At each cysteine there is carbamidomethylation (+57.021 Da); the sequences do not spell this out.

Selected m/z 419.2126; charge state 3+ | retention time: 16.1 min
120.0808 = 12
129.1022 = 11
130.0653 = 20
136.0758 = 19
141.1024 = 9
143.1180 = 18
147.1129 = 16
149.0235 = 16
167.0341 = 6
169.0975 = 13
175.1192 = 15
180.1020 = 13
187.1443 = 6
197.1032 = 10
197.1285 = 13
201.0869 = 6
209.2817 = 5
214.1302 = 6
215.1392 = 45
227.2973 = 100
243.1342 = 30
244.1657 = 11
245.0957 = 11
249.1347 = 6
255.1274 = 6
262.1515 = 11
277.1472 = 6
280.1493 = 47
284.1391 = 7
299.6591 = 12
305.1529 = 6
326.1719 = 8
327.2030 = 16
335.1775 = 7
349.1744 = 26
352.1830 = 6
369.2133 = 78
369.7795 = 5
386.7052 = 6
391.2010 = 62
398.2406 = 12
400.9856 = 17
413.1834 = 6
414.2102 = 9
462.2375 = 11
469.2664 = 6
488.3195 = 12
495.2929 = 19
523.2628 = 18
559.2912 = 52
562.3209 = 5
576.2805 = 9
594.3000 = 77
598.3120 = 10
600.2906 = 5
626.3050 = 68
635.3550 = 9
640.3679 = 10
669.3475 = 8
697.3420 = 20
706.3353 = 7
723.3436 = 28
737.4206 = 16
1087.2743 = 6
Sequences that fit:
  GRPWEAPAPM[Oxidation]K | confident, 99%
Mods: oxidation on M10 | Precursor error: -1.6 ppm | Explained intensity: 35% | Bond coverage: 7 of 10 | Source protein: Filamin-binding LIM protein 1 (FBLIM1, Q8WUP2) | Position in protein: 40-50 | Order not shown by the fragments: G1-R2, P3-W4, P9-M10
Ions assigned:
b5	626.3050
y3	391.2010
y5	559.2912
y5^2	280.1493
b6^2	349.1744
b6	697.3420
y5-CH4SO	495.2929
y1	147.1129
y3-CH4SO	327.2030
y4-CH4SO	398.2406
y4	462.2375
y1-H2O	129.1022
a5	598.3120
b2-NH3	197.1032
a6	669.3475
b4^2	249.1347
b2	214.1302
int PWE	413.1834

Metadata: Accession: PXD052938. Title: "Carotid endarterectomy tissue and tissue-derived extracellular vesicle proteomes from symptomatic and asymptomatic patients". Origin (species): Homo sapiens. Proteins were digested with trypsin. Tandem mass spectra were obtained on Orbitrap Exploris 480 by means of HCD fragmentation.